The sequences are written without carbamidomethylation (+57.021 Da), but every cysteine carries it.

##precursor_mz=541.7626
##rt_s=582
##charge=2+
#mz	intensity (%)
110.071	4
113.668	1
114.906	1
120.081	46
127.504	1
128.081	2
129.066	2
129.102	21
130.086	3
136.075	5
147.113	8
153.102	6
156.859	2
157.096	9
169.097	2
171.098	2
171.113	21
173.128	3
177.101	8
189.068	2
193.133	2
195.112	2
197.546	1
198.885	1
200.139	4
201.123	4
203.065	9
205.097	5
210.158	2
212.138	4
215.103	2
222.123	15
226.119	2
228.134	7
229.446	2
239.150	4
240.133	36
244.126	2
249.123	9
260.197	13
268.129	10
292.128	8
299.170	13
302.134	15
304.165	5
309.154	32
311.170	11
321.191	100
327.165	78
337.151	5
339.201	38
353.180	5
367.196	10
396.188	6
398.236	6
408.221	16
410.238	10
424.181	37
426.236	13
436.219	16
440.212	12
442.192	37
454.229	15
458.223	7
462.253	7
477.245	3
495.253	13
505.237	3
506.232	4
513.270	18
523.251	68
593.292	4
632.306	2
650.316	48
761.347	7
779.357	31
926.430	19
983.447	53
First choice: VGFEGMSDLK, confident
Molecular formula: C47H75N11O16S | Monoisotopic mass: 1081.5114 Da | Explained intensity: 26% | Bonds covered: 8 of 9 | Precursor neutral mass: 1081.511 Da | Order not fixed by the main ion series: S7-D8
Fragment matches: imm F (120.081); a2 (129.102); y1-NH3 (130.086); y1 (147.113); b2 (157.096); y2 (260.197); b3 (304.165); y4 (462.253); y5 (593.292); y6-H2O (632.306); y6 (650.316); y7-H2O (761.347); y7 (779.357); y8 (926.430); y9 (983.447)

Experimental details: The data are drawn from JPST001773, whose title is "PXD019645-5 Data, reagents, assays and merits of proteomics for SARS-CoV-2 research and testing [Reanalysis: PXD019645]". The peptides come from proteins digested with trypsin. Instrument | Orbitrap Fusion Lumos.